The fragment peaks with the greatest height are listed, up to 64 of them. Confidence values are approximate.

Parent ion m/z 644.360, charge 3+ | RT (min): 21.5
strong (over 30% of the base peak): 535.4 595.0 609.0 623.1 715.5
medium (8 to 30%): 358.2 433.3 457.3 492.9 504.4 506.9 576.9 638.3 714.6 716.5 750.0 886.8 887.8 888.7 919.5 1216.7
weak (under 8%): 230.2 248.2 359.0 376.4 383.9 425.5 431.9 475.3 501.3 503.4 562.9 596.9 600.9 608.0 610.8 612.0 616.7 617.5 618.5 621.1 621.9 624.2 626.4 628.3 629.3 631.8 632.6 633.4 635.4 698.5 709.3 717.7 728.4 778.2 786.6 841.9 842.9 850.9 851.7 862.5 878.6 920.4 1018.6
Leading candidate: (tmt)-TVAHAGM(ox)VGFPNAGK(tmt)
Confidence in the match: 0.99
Modified residues: a TMT 6/10/11-plex tag on the N-terminus, oxidation on M7 and a TMT 6/10/11-plex tag on K15
Chemical formula: C80[13C]8H141N21[15N]2O23S
Theoretical neutral mass: 1930.0500 Da
Intensity explained: 53%
Bond coverage: 9 of 14
From protein: Mitochondrial ribosome-associated GTPase 2 (MTG2, Q9H4K7)
Position in protein: 223-237
Stretches of unproven order: T1-A5, G6-M7
Peaks accounted for: 376.4 y1, 433.3 y2, 504.4 y3, 618.5 y4, 715.5 y5, 862.5 y6, 919.5 y7, 1018.6 y8, 709.3 b5, 457.3 b7 2+, 506.9 b8 2+, 535.4 b9 2+, 1216.7 b10, 609.0 b10 2+, 714.6 b12 2+, 750.0 b13 2+, 698.5 y5-NH3, 358.2 y1-H2O or y5 2+, 716.5 y5 M+1, 920.4 y7 M+1

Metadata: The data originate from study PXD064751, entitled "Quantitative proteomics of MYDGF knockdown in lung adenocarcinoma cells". The sample was obtained from Homo sapiens. Cleaved with trypsin. Which instrument and fragmentation? Orbitrap Fusion Lumos and CID. Fragment tolerance: 0.5 m/z.